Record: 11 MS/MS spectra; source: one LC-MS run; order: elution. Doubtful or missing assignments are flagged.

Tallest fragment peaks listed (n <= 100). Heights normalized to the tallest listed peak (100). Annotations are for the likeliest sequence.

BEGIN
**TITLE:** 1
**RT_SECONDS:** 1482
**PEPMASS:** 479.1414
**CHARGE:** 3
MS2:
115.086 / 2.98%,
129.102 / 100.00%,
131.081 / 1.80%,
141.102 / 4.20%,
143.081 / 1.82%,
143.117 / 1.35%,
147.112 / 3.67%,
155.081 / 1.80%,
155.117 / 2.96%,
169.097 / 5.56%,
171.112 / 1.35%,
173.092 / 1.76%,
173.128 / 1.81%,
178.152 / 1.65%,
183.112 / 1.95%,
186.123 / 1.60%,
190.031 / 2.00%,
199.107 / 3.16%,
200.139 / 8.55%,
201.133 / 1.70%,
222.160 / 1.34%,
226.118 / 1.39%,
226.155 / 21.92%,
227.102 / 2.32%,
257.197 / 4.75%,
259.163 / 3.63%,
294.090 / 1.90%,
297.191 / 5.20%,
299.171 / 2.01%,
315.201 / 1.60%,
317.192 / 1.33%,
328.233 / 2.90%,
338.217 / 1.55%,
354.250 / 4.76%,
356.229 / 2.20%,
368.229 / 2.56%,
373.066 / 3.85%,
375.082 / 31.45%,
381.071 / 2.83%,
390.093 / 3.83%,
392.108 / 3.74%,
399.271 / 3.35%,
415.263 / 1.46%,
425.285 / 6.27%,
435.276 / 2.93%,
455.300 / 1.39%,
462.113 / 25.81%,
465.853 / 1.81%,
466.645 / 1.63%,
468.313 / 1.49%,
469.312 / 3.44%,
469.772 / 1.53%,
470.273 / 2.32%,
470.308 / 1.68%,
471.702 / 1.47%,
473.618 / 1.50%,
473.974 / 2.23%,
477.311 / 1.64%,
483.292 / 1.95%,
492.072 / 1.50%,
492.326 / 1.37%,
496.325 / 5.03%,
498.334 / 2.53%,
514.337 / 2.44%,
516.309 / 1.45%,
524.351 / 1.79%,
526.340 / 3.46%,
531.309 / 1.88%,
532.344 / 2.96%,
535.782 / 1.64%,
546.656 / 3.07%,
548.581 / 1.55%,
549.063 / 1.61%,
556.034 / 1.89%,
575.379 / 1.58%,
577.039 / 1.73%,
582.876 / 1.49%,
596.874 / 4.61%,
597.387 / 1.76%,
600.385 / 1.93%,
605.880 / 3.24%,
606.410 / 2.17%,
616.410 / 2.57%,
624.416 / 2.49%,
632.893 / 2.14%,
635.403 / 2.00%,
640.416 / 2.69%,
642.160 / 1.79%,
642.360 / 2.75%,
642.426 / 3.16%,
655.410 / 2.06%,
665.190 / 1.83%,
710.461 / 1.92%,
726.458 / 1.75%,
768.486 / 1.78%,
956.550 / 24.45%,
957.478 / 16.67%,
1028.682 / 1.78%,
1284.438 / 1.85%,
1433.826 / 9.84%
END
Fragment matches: none made
Best candidate: no confident match

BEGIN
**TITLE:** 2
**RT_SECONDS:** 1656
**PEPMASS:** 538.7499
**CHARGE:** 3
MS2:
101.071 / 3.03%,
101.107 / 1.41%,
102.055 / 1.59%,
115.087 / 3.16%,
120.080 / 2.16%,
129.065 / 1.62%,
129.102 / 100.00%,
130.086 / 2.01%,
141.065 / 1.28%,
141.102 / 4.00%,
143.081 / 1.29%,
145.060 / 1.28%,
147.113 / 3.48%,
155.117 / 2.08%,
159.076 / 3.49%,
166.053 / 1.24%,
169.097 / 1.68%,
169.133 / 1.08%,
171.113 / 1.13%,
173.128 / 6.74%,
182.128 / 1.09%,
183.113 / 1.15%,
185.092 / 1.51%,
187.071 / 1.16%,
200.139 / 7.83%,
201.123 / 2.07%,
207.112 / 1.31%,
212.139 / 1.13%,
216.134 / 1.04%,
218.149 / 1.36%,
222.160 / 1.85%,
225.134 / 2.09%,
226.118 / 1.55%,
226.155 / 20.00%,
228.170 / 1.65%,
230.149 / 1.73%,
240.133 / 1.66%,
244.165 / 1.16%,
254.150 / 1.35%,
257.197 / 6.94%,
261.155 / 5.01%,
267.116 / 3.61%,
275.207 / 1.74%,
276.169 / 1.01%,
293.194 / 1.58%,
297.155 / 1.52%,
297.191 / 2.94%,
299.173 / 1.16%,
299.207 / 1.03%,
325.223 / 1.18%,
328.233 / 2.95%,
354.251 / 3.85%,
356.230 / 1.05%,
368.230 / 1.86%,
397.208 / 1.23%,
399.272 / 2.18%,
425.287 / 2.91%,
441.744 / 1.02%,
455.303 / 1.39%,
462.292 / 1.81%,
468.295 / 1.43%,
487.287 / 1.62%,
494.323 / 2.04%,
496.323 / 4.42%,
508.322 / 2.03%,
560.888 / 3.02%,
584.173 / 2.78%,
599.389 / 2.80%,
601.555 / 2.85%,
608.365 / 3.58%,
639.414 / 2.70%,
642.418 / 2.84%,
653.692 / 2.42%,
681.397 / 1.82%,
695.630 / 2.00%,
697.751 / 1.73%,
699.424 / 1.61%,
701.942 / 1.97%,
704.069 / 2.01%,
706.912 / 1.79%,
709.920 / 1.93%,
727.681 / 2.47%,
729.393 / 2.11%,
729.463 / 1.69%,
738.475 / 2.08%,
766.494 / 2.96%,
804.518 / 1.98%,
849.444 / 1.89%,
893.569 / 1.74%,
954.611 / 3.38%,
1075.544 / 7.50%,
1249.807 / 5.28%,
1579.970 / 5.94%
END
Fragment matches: none made
Best candidate: not identified

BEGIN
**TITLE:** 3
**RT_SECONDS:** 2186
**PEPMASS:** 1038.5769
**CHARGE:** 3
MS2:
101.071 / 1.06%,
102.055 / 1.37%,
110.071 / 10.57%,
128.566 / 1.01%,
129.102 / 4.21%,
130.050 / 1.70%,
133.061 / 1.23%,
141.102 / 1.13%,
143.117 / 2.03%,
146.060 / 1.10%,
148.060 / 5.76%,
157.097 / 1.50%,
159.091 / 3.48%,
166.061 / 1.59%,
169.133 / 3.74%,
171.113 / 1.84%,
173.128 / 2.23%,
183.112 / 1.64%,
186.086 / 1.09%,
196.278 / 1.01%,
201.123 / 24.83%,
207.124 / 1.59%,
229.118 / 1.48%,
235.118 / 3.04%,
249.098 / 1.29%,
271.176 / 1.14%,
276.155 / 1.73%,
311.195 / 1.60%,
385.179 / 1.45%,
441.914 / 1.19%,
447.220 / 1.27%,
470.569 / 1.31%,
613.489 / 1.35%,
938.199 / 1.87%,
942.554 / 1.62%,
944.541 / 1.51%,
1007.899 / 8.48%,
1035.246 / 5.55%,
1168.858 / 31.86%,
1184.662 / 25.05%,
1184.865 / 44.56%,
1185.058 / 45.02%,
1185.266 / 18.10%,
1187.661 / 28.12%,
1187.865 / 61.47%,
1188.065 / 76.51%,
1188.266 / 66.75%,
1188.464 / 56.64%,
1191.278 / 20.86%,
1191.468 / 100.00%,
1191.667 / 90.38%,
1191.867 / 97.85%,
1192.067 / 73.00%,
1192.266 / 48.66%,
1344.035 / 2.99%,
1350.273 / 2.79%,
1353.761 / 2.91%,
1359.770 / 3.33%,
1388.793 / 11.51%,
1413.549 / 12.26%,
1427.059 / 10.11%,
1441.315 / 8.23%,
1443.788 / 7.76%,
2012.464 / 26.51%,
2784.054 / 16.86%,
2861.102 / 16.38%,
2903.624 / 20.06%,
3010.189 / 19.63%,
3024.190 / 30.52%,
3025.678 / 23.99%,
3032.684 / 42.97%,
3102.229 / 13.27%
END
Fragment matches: none made
Best candidate: no peptide assigned

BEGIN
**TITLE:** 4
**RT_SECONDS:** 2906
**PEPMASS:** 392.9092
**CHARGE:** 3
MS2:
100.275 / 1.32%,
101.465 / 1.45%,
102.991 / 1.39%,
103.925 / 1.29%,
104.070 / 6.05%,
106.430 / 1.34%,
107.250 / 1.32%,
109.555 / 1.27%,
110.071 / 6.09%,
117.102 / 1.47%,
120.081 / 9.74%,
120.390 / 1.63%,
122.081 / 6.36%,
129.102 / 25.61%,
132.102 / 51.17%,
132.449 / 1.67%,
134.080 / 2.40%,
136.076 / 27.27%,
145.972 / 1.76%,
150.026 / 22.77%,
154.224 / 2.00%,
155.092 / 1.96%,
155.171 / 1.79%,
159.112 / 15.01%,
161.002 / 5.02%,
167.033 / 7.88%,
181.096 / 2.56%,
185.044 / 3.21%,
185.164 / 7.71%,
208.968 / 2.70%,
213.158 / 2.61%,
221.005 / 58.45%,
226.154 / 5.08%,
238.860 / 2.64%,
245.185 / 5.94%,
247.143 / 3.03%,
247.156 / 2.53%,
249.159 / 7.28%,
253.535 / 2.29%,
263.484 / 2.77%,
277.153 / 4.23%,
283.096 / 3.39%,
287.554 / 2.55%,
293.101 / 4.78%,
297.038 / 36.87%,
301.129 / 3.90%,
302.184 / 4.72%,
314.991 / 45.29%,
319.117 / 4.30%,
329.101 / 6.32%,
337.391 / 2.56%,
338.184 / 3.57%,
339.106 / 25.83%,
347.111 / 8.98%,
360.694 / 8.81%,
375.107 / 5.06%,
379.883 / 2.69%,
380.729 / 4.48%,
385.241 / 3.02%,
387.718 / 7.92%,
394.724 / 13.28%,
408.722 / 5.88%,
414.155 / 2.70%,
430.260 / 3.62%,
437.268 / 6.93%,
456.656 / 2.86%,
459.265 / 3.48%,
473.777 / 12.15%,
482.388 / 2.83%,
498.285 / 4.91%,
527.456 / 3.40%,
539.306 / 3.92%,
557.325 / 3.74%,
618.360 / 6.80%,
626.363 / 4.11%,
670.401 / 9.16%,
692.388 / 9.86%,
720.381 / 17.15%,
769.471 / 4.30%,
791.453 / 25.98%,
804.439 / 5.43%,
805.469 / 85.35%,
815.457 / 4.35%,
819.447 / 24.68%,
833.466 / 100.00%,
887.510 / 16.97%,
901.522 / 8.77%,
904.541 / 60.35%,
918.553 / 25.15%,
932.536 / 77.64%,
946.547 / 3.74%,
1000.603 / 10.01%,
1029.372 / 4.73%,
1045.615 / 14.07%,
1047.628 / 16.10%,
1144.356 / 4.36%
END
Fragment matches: y1 +L (132.102), y2 +L (245.185), b4 (557.325), b5 +Y (720.381), b5²⁺ (360.694), b6 +I (833.466), b7 +V (932.536), b8 +L (1045.615), b4-H2O (539.306), b6-H2O (815.457), b6-NH3²⁺ (408.722), a5 (692.388), a6 (805.469), a7 (904.541), Imm-H (110.071), Imm-Y (136.076)
Best candidate: KYKHYIVLL (prob. 90%)
Molecular formula: C59H93N13O12
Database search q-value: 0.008

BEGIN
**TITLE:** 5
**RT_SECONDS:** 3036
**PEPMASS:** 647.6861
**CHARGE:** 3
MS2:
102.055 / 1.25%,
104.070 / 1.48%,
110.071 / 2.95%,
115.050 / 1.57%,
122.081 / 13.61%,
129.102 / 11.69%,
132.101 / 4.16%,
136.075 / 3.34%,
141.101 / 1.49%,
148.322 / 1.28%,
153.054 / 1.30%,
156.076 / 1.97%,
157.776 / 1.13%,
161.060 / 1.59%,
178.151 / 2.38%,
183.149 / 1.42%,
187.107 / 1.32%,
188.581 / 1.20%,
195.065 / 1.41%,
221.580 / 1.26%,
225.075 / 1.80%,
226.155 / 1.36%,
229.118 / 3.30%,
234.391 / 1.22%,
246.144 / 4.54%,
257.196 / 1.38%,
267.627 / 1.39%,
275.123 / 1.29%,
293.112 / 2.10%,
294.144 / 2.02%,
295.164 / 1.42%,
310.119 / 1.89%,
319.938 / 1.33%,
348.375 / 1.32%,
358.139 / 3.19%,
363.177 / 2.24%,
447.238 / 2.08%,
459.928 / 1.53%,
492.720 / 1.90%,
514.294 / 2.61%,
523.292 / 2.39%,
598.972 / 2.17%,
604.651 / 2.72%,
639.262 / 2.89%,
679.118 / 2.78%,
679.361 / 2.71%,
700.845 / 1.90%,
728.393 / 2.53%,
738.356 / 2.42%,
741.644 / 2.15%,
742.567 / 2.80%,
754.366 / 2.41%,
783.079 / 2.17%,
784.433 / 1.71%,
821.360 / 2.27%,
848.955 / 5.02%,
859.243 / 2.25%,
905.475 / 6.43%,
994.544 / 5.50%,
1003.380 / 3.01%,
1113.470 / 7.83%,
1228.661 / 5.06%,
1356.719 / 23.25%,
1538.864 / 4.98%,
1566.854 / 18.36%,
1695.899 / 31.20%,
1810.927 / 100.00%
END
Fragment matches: y1 +L (132.101), y2 +N (246.144), b2 +KK (257.196), b2²⁺ (129.102), b7 (994.544), b9 +PH (1228.661), b10 +Q (1356.719), b12 +PI (1566.854), b13 +E (1695.899), b14²⁺ +N (905.475), y2-NH3 (229.118), a12 (1538.864), internal-PHQ (363.177), Imm-E (102.055), Imm-H (110.071), Imm-Y (136.075)
Best candidate: KKKYPYWPHQPIENL (prob. 95%)
Molecular formula: C94H137N23O22
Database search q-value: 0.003
Species: Homo sapiens

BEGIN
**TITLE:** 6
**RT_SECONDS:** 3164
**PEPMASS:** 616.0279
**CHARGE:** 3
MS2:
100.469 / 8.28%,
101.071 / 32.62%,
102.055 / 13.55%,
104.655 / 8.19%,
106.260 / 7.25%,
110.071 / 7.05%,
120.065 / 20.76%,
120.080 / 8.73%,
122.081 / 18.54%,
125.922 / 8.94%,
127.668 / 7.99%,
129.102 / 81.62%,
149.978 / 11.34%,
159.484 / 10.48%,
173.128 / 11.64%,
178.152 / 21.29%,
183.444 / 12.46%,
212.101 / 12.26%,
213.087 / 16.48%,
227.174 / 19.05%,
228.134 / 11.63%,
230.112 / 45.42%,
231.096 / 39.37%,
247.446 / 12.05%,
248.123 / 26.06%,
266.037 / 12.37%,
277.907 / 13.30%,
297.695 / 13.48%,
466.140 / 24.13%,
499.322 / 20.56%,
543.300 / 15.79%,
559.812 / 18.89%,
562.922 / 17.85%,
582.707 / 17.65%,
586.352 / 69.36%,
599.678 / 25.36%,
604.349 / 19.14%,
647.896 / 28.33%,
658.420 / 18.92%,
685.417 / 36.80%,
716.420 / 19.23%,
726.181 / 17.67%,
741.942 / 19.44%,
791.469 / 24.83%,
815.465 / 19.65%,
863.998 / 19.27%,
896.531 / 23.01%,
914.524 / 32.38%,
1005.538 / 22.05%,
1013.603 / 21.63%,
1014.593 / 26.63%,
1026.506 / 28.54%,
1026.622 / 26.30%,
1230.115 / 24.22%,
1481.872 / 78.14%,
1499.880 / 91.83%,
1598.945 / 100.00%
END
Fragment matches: none made
Best candidate: unidentified

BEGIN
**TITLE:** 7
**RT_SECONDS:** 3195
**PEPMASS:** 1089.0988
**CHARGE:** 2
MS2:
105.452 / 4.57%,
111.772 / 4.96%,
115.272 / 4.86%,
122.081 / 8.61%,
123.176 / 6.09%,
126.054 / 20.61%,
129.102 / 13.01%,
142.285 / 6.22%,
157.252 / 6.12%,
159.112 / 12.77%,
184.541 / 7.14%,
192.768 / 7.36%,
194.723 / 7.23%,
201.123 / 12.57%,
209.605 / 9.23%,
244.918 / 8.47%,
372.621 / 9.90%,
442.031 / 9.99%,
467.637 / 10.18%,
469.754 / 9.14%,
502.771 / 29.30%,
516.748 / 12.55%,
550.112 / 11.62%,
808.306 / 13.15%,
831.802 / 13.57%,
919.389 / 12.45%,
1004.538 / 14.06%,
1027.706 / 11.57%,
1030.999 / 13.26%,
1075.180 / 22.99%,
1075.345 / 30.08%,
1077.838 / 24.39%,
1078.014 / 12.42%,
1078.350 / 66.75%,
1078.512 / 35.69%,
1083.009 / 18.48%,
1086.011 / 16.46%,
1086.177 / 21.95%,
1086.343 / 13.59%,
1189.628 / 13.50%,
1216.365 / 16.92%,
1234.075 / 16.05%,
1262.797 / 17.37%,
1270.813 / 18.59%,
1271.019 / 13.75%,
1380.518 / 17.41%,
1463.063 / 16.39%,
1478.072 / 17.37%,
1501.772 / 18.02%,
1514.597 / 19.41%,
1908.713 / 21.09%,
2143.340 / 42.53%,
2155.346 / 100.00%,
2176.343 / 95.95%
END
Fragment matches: none made
Best candidate: no peptide assigned

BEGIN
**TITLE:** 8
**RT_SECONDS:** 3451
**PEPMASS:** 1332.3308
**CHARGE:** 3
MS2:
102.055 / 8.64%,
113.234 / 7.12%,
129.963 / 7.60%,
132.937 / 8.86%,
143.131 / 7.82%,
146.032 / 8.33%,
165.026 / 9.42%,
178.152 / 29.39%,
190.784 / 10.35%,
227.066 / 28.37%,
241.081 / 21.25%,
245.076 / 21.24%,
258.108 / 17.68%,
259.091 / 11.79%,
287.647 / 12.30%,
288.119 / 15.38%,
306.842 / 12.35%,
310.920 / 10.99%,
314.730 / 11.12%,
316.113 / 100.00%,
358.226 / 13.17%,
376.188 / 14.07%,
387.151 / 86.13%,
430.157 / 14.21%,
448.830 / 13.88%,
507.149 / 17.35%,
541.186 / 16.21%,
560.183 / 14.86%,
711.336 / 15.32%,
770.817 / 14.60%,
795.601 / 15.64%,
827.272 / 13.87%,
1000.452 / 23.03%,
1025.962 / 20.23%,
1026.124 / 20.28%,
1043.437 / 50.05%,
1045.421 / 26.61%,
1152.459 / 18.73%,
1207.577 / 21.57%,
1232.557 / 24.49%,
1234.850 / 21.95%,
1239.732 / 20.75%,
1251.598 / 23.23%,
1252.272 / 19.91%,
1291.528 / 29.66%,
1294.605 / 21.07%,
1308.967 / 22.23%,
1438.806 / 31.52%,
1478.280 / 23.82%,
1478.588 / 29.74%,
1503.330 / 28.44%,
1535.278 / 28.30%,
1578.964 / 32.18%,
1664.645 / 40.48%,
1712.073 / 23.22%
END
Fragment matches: none made
Best candidate: none found

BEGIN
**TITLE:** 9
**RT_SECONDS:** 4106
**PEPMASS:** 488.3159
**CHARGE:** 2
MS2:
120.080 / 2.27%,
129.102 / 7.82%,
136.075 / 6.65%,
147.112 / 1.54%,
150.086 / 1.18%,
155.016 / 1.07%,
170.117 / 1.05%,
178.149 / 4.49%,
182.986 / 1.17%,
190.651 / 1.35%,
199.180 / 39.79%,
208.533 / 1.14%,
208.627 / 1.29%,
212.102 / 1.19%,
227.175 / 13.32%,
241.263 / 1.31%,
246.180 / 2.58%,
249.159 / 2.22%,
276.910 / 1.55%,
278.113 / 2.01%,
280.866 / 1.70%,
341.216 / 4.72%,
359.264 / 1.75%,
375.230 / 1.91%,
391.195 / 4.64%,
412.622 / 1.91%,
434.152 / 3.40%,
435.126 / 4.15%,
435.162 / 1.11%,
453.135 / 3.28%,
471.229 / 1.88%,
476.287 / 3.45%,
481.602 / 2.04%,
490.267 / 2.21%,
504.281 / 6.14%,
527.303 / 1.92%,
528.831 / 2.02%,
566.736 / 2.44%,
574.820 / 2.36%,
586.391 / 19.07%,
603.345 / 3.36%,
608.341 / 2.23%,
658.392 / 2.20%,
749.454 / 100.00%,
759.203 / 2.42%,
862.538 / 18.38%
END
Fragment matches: y1 +K (147.112), y2 +V (246.180), y3 +L (359.264), y6 +GGL (586.391), y7 +Y (749.454), y7²⁺ (375.230), y8 +L (862.538), b2 +LL (227.175), b5 +YGG (504.281), y1-H2O (129.102), a2 (199.180), a5 (476.287), internal-YGG (278.113), internal-GGLL (341.216), internal-LYGG (391.195), Imm-Y (136.075)
Best candidate: LLYGGLLVK (prob. 98%)
Molecular formula: C48H82N10O11
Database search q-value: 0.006
Species: Homo sapiens

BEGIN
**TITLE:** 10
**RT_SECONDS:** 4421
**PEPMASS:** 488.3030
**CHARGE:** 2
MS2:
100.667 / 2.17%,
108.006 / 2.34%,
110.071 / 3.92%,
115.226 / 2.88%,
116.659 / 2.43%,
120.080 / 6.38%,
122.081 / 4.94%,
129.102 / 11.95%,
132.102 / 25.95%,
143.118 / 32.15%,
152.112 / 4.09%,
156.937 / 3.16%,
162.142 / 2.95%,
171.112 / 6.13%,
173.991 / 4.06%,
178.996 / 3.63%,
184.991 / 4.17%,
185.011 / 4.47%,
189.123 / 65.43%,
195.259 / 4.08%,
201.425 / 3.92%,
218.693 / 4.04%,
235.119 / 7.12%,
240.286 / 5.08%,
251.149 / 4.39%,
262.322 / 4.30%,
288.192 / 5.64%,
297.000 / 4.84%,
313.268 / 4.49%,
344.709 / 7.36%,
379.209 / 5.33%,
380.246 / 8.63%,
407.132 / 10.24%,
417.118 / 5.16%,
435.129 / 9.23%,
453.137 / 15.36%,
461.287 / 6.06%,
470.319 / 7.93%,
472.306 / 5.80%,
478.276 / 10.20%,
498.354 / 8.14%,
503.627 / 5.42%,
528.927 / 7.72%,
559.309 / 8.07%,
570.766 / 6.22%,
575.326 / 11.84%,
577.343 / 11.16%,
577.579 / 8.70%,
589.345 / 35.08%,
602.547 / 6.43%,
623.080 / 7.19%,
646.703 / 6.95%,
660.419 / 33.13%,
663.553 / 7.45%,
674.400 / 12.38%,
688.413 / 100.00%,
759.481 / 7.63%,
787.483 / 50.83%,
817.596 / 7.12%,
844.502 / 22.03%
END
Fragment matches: y1 +L (132.102), y2 +G (189.123), y3 +V (288.192), b4 (461.287), b5 +Q (589.345), b6 +V (688.413), b6²⁺ (344.709), b7 +V (787.483), b8 +G (844.502), y2-H2O (171.112), a6 (660.419), internal-PH (235.119), internal-HL (251.149), internal-HLQ (379.209), internal-HLQV (478.276), internal-PHLQV (575.326), internal-PHLQVV (674.400), Imm-H (110.071)
Best candidate: LPHLQVVGL (prob. 90%)
Molecular formula: C46H78N12O11
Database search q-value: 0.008
Species: Homo sapiens

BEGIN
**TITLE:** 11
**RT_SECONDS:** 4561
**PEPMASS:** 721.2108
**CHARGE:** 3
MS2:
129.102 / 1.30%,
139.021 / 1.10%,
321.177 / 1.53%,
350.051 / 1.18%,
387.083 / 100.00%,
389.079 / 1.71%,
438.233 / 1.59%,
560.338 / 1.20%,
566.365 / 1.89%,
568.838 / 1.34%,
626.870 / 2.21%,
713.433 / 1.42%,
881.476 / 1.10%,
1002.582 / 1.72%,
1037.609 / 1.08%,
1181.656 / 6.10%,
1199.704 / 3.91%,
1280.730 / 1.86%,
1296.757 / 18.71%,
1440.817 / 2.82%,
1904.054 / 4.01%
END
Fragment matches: none made
Best candidate: unassigned

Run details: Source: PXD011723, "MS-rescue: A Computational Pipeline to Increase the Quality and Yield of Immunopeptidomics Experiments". Organism: Homo sapiens. Recorded for this sample: strain: Jurkat; material: cells; health: T-cell acute lymphoblastic leukemia; treatment: lysis with sodium deoxycholate; dose: 0.25% (w/v); extract: HLA class I immunoprecipitation (W6/32); fraction: pooled odd fractions. Enzyme: none (no digestion step). These spectra were measured on Orbitrap Fusion Lumos.